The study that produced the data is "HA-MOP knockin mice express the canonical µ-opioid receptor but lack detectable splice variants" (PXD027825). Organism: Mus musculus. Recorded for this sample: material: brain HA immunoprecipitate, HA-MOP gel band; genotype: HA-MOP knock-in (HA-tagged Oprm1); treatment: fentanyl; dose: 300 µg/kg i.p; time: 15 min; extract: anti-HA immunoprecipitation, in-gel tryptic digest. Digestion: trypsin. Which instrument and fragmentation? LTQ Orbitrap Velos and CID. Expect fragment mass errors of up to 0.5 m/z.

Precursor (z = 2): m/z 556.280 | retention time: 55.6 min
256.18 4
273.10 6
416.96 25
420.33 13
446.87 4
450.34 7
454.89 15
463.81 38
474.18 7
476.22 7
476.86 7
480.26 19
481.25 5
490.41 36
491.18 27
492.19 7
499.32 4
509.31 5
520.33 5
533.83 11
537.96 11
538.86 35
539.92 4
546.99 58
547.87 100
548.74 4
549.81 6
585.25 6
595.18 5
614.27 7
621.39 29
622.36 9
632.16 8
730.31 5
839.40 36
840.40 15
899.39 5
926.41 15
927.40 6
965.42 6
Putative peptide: GQSPFDPVHK (confidence 99%)
Measured neutral mass: 1110.545 Da
Residues whose order the peaks leave open: G1-Q2, P4-F5, P7-H9
Fragment assignments: b3-NH3 (256.18), b3 (273.10), y7^2 (420.33), y8-H2O^2 (454.89), y8^2 (463.81), y4 (480.26), y4 13C (481.25), b5-H2O (499.32), prec-H2O^2 (546.99), y5 (595.18), b6-H2O (614.27), b6 (632.16), y7 (839.40), y7 13C (840.40), y8 (926.41), y8 13C (927.40), b9 (965.42)